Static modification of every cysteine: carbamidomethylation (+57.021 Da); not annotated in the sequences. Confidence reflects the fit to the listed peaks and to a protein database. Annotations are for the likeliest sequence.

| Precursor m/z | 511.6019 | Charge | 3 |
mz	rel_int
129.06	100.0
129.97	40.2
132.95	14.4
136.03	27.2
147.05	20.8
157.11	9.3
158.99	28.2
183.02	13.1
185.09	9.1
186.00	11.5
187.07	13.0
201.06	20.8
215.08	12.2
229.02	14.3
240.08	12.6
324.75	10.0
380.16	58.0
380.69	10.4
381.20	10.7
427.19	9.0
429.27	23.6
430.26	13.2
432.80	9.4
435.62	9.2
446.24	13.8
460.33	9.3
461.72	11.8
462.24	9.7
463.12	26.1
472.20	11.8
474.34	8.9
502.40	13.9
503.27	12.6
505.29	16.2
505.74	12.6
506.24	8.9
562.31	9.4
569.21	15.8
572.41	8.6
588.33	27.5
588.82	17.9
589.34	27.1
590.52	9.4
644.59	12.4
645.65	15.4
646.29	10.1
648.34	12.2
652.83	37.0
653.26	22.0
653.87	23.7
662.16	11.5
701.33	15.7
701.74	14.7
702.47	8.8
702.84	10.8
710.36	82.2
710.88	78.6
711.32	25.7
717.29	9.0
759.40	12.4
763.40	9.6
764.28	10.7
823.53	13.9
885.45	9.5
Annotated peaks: 147.05: y1 +K | 648.34: y7 | 324.75: y7^2 | 588.33: y11^2 | 652.83: y12^2 +E | 710.36: y13^2 +D | 229.02: b2 +LD | 885.45: b7 | 129.06: y1-18 | 201.06: a2 or y2-17 | 505.74: parent-18^3
Proposed sequence: LDELRDE[Methyl]GKASSAK, probability 0.40; else LDELRD[Methyl]EGKASSAK, probability 0.25; else LDELR[Methyl]DEGKASSAK, probability 0.15; else other, probability 0.20
Protein's organism: Homo sapiens
Observed mass: 1531.784 Da

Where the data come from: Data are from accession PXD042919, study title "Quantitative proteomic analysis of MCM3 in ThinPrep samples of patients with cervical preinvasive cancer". The sample derives from Homo sapiens. Sample conditions: material: cervical cytology cells (ThinPrep liquid-based sample); method: Orbitrap Fusion, DDA. Proteins were cut into peptides with trypsin. Fragment m/z values are accurate only to about 0.5.